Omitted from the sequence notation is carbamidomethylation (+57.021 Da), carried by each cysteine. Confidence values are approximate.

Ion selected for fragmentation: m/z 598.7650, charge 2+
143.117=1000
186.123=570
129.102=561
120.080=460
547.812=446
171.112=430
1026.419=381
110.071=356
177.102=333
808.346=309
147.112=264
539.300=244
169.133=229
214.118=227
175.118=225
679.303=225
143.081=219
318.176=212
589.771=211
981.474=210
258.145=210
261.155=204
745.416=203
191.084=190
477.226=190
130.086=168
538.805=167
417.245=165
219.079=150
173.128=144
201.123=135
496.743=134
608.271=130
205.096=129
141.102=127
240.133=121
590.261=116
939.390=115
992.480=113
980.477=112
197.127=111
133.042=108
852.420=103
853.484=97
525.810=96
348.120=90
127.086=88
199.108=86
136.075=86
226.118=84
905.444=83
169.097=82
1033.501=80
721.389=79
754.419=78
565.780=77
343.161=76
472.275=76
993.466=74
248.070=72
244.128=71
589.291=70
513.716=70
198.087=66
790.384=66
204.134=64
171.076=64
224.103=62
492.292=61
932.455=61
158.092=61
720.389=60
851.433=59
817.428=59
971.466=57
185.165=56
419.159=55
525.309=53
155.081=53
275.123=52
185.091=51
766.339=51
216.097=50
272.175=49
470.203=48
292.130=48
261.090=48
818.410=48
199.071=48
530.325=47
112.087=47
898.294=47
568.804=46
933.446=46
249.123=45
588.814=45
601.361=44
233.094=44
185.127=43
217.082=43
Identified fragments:
  129.102 y1-H2O+
  130.086 y1-NH3+
  143.117 a2+
  147.112 y1+
  171.112 b2+
  240.133 b3-H2O+
  244.128 y2-NH3+
  258.145 b3+
  261.155 y2+
  348.120 int. SME
  419.159 int. SMEA
  470.203 y8++
  477.226 y4+
  513.716 y9++
  589.771 precursor-H2O++
  590.261 precursor-NH3++
  608.271 y5+
  679.303 y6+
  808.346 y7+
  939.390 y8+
  1026.419 y9+
ID: GISMEAMSENK (confident)
PTMs: none; Elemental formula: C47H81N13O19S2; Theoretical neutral mass: 1195.5213 Da; Precursor error: -4.9 ppm; Matched intensity: 35%; Backbone bonds with an ion: 8 of 10; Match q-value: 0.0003; Precursor neutral mass: 1195.515 Da; Peptide ends: one end was not made by the enzyme; Order taken from the database: G1-I2, S8-E9

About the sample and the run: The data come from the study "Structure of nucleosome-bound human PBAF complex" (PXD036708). The sample was taken from Homo sapiens. Recorded for this sample: strain: Expi293F; material: purified recombinant PBAF complex bound to acetylated nucleosome; treatment: DSS cross-linking with ADP-BeF3. The digesting enzyme was trypsin. MS instrument: Q Exactive | fragmentation: HCD.